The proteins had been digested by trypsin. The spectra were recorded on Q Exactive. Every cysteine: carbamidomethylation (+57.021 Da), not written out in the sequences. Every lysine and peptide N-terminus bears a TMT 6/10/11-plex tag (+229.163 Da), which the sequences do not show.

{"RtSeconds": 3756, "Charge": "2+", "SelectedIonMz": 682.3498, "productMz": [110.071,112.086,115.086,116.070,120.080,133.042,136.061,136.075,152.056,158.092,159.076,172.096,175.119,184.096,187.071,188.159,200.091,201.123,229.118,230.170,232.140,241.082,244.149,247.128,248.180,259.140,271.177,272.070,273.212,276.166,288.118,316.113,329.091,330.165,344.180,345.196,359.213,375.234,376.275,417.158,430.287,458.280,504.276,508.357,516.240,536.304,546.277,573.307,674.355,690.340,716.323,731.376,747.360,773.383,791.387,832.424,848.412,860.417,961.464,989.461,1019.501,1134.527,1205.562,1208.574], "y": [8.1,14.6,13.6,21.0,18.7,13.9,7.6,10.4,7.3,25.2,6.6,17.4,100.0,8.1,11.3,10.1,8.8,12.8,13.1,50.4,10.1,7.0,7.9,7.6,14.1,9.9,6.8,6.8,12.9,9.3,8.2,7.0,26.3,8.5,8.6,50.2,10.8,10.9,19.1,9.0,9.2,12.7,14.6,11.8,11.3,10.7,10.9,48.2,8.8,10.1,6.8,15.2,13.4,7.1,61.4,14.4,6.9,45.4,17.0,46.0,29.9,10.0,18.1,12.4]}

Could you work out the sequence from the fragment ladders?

The precursor has m/z 682.3498 and charge 2+, which gives a neutral mass of 1362.685 Da.

Reading from the C-terminal end, the y series starts at water plus a proton (19.018):
y1 175.119: +156.101 = R
y2 276.166: +101.047 = T
y3 375.234: +99.068 = V
y4 504.276: +129.042 = E
y? 690.340: +186.064 = tentatively W, or A + D, or E + G, order unknown
y? 791.387: +101.047 = T
y? 1019.501: +228.114 = tentatively D + L/I, or E + V, order unknown
From the last y ion to the intact peptide (MH+): 344.19 = D with the terminal +229.16

From a start of one proton (1.007), the b ions read from the N-terminal end:
b1 345.196: +344.189 = D with the terminal +229.16
b2 458.280: +113.084 = L/I
b3 573.307: +115.027 = D
b4 674.355: +101.048 = T
b5 731.376: +57.021 = G
b6 860.417: +129.041 = E
b7 989.461: +129.044 = E
Last b ion to whole peptide (MH+, less water): 356.22 = unidentified residues

Assigned peptide DLDTGEEVTR, theoretical mass 1362.683 Da. These steps cannot tell L from I.

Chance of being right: 99%
Annotation:
175.12  y1
791.39  y7
230.17  cleaved tag
345.20  b1
573.31  b3
989.46  b7
860.42  b6
1019.50  y9
158.09  y1-NH3
961.46  a7
731.38  b5
112.09  imm. R-NH3
504.28  y4
832.42  a6
229.12  internal-LD
201.12  internal-VT
458.28  b2
187.07  internal-GE
375.23  y3
690.34  y6
259.14  y2-NH3
276.17  y2
430.29  a2
417.16  internal-TGEE
674.36  b4
330.17  internal-LDT
288.12  internal-TGE
773.38  y7-H2O
316.11  internal-GEE
159.08  internal-TG